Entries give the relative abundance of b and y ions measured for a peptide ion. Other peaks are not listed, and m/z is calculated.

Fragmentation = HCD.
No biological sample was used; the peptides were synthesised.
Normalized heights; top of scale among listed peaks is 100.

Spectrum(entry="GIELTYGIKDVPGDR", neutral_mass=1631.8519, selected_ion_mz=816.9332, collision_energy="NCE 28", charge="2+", data=[(171.11, 40, "b2"), (175.12, 29, "y1"), (300.16, 69, "b3"), (413.24, 13, "b4"), (444.22, 88, "y4"), (514.29, 19, "b5"), (543.29, 100, "y5"), (560.29, 22, "y10++"), (610.82, 40, "y11++"), (658.32, 42, "y6"), (667.36, 60, "y12++"), (731.88, 55, "y13++"), (734.37, 14, "b7"), (786.41, 65, "y7"), (788.42, 17, "y14++"), (899.49, 24, "y8"), (956.52, 95, "y9"), (1090.58, 47, "b10"), (1119.58, 63, "y10"), (1189.65, 27, "b11"), (1220.63, 65, "y11"), (1333.71, 15, "y12")])

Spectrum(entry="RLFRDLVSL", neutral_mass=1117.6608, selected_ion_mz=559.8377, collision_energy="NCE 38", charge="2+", data=[(132.10, 17, "y1"), (219.13, 32, "y2"), (270.19, 4, "b2"), (287.18, 10, "b4++"), (344.70, 100, "b5++"), (401.24, 20, "b6++"), (417.26, 4, "b3"), (450.77, 13, "b7++"), (494.29, 17, "b8++"), (702.41, 2, "y6"), (849.48, 17, "y7"), (962.57, 18, "y8")])

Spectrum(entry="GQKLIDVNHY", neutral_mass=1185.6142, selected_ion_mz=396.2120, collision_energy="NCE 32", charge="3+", data=[(182.08, 17, "y1"), (186.09, 29, "b2"), (266.63, 2, "y4++"), (314.18, 22, "b3"), (319.14, 95, "y2"), (427.27, 100, "b4"), (433.18, 69, "y3"), (501.27, 6, "y8++"), (532.25, 30, "y4"), (540.35, 6, "b5"), (647.28, 78, "y5"), (655.38, 10, "b6"), (760.36, 19, "y6"), (873.45, 11, "y7")])

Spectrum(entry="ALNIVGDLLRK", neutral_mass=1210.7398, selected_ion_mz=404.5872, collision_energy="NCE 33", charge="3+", data=[(147.11, 4, "y1"), (185.13, 26, "b2"), (265.19, 9, "y4++"), (299.17, 14, "b3"), (303.21, 7, "y2"), (322.71, 4, "y5++"), (351.22, 19, "y6++"), (400.75, 25, "y7++"), (416.30, 14, "y3"), (457.30, 5, "y8++"), (514.32, 4, "y9++"), (529.38, 39, "y4"), (644.41, 11, "y5"), (701.43, 100, "y6"), (800.50, 86, "y7"), (913.58, 4, "y8")])

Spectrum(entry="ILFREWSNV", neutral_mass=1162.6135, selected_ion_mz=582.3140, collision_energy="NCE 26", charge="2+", data=[(118.09, 10, "y1"), (227.18, 37, "b2"), (232.13, 18, "y2"), (319.16, 9, "y3"), (423.24, 3, "b6++"), (466.75, 4, "b7++"), (505.24, 2, "y4"), (523.77, 10, "b8++"), (525.77, 1, "y8++"), (530.34, 7, "b4"), (659.39, 8, "b5"), (790.38, 9, "y6"), (845.47, 36, "b6"), (932.50, 47, "b7"), (937.45, 100, "y7"), (1046.54, 34, "b8"), (1050.54, 26, "y8")])

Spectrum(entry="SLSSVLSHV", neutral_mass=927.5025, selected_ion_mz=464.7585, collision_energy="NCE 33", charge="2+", data=[(118.09, 6, "y1"), (201.12, 72, "b2"), (228.13, 2, "y4++"), (255.15, 88, "y2"), (288.16, 6, "b3"), (342.18, 63, "y3"), (455.26, 46, "y4"), (474.26, 6, "b5"), (554.33, 20, "y5"), (641.36, 26, "y6"), (728.39, 100, "y7")])

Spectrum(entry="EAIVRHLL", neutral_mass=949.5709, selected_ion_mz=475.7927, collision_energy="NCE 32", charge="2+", data=[(132.10, 11, "y1"), (201.09, 34, "b2"), (245.19, 20, "y2"), (314.17, 9, "b3"), (319.21, 8, "y5++"), (353.70, 14, "b6++"), (375.75, 17, "y6++"), (382.24, 12, "y3"), (410.25, 31, "b7++"), (411.27, 17, "y7++"), (413.24, 2, "b4"), (538.35, 44, "y4"), (569.34, 27, "b5"), (637.41, 100, "y5"), (706.40, 65, "b6"), (750.50, 71, "y6"), (819.48, 10, "b7"), (821.54, 21, "y7")])

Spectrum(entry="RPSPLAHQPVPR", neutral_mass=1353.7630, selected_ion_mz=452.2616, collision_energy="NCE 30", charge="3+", data=[(175.12, 4, "y1"), (234.65, 3, "y4++"), (254.16, 2, "b2"), (272.17, 11, "y2"), (341.19, 1, "b3"), (367.21, 7, "y6++"), (371.24, 2, "y3"), (380.22, 22, "b7++"), (444.25, 29, "b8++"), (468.29, 100, "y4"), (507.80, 1, "y9++"), (542.31, 2, "b10++"), (551.33, 8, "b5"), (596.35, 15, "y5"), (599.84, 1, "y11++"), (622.37, 49, "b6"), (733.41, 4, "y6"), (759.43, 20, "b7"), (804.45, 1, "y7"), (887.48, 2, "b8")])

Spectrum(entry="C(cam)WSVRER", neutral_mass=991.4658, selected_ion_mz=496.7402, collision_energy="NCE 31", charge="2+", data=[(175.12, 100, "y1"), (280.17, 4, "y4++"), (304.16, 17, "y2"), (323.69, 11, "y5++"), (347.12, 26, "b2"), (416.72, 11, "y6++"), (434.15, 11, "b3"), (460.26, 7, "y3"), (559.33, 5, "y4"), (646.36, 32, "y5"), (689.32, 13, "b5"), (818.36, 39, "b6"), (832.44, 4, "y6")])